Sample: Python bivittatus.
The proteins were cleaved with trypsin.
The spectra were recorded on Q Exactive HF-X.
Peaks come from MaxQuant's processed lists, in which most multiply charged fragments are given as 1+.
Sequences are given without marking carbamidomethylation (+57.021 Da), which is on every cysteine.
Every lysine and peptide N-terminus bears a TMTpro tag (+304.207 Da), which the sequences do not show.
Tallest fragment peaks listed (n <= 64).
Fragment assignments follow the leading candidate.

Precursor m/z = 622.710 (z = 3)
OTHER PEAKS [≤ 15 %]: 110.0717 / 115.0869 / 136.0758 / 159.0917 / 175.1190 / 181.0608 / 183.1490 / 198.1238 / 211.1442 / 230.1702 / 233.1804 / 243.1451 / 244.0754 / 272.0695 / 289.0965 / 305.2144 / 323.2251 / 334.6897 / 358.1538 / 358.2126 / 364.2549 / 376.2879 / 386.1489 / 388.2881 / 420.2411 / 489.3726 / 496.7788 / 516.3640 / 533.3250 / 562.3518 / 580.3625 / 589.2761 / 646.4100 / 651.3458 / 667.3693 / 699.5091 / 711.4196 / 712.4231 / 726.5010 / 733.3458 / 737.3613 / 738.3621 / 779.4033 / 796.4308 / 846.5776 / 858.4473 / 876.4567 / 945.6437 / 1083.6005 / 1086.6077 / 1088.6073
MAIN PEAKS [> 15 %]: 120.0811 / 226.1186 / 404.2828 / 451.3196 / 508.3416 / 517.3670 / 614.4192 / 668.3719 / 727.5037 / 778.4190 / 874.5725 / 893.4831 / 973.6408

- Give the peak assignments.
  {"451.3196": "y1 +K", "508.3416": "y2 +G", "668.3719": "y3 +C", "334.6897": "y3^2", "796.4308": "y4 +Q", "893.4831": "y5 +P", "496.7788": "y6^2 +V", "404.2828": "b1 +V", "517.3670": "b2 +I", "614.4192": "b3 +P", "727.5037": "b4 +L", "874.5725": "b5 +F", "973.6408": "b6 +V", "651.3458": "y3-NH3", "778.4190": "y4-H2O", "779.4033": "y4-NH3", "876.4567": "y5-NH3", "376.2879": "a1", "489.3726": "a2", "699.5091": "a4", "846.5776": "a5", "945.6437": "a6", "183.1490": "int(IP-CO)", "198.1238": "int(PQ-CO)", "211.1442": "int(IP)", "226.1186": "int(PQ)", "289.0965": "int(QC)", "358.2126": "int(PLF)", "386.1489": "int(PQC)", "120.0811": "immonium F", "305.2144": "tag ion"}

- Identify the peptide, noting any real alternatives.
  VIPLFVPQCGK
Match probability: 0.99
Not ruled out: nothing close

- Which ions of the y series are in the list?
  y1, y2, y3, y4, y5 and y6.

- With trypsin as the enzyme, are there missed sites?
  No missed cleavages.

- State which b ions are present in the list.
  b1, b2, b3, b4, b5 and b6.

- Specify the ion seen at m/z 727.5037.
  m/z 727.5037 = b4; the first 4 residues (VIPL), charge 1+.